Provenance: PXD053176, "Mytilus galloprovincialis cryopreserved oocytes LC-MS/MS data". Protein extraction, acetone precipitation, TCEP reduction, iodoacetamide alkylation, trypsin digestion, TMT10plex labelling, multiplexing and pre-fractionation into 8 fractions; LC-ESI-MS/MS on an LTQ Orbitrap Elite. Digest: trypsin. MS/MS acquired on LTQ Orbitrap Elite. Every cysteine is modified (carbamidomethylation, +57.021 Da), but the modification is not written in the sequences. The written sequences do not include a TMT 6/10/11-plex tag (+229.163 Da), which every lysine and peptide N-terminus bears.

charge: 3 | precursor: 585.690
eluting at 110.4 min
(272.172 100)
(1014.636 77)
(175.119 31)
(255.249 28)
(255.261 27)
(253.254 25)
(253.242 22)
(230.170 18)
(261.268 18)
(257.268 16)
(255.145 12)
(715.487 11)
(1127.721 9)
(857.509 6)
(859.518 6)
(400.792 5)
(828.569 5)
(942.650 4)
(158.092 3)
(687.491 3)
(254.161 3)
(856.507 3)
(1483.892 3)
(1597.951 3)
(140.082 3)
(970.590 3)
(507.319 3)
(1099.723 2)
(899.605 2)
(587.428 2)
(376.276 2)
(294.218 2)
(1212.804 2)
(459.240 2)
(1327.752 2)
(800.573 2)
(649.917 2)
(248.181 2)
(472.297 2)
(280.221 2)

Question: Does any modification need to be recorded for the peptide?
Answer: No, none.

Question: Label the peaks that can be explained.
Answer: {"175.119": "y1", "272.172": "y2", "587.428": "b1", "294.218": "b1^2+", "715.487": "b2", "828.569": "b3", "899.605": "b4", "1014.636": "b5", "1127.721": "b6", "1483.892": "b10", "158.092": "y1-NH3", "254.161": "y2-H2O", "255.145": "y2-NH3", "687.491": "a2", "800.573": "a3", "1099.723": "a6", "230.170": "tag ion"}

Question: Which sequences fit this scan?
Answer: KQIADLIGADPR
Assignment confidence: confident, 99%
Alternative assignments: none

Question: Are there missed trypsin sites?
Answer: The number of missed sites is 1: after K1.

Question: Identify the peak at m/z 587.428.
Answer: m/z 587.428: b1, the first residue (K), charge 1+.